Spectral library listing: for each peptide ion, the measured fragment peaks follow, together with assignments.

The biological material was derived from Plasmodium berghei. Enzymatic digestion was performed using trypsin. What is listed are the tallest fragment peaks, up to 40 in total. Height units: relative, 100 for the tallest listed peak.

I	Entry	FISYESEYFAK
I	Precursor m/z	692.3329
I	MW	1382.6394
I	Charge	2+
m/z  abundance  Annotation
873.392  100  y7
261.160  84  b2
744.358  70  y6
686.259  56
606.283  56
593.258  52
450.218  44
464.169  44
675.338  38
890.077  35
249.132  29
949.394  29
578.217  27
1036.458  27  y8
1127.221  27
1216.603  22
617.390  22
856.381  21  b7
958.474  21
1038.454  19
560.191  17
328.118  14
528.281  12  y4
684.358  11
1123.495  10  y9
686.288  5
261.180  2
606.313  2
401.546  2
Estimated probability: 0.99